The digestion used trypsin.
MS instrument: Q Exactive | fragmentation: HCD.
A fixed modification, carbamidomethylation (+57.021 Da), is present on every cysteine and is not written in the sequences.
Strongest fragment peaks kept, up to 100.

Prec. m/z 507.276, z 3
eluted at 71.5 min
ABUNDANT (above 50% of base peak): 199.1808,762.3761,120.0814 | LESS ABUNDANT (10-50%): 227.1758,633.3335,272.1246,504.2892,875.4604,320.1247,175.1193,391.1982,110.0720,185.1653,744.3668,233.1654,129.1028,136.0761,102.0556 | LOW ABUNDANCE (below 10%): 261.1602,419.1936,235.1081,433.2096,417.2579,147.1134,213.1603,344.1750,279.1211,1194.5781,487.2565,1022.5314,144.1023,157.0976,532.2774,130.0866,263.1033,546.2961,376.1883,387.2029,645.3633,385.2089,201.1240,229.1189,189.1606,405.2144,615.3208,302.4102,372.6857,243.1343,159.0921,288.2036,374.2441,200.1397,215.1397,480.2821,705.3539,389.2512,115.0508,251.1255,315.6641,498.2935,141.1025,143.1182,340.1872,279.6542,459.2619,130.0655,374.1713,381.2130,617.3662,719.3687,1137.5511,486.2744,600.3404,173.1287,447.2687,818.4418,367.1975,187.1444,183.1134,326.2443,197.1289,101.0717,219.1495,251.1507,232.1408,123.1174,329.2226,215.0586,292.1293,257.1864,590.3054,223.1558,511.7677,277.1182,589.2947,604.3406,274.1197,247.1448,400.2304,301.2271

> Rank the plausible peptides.
LLVGDFIEESK[GG]R, probability 0.99

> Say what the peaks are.
E immonium = 102.0556, F immonium = 120.0814, internal-VG-CO = 129.1028, internal-VG = 157.0976, y1 = 175.1193, internal-LV-CO = 185.1653, a2 = 199.1808, internal-LV = 213.1603, internal-IE-CO = 215.1397, b2 = 227.1758, internal-FI-CO = 233.1654, internal-DF-CO = 235.1081, internal-IE = 243.1343, internal-FI = 261.1602, internal-DF = 263.1033, internal-VGD = 272.1246, internal-GDF = 320.1247, b3 = 326.2443, y5-H2O++ = 372.6857, internal-DFI = 376.1883, internal-LVGD = 385.2089, y2-NH3 = 400.2304, y2 = 417.2579, internal-VGDF = 419.1936, internal-GDFI = 433.2096, b5-H2O = 480.2821, y3-H2O = 486.2744, b5 = 498.2935, y3 = 504.2892, y7++ = 511.7677, y4-H2O = 615.3208, a6 = 617.3662, y4 = 633.3335, b6 = 645.3633, y5-H2O = 744.3668, y5 = 762.3761, y6 = 875.4604, y7 = 1022.5314, y8 = 1137.5511, y9 = 1194.5781

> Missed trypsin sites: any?
None were missed.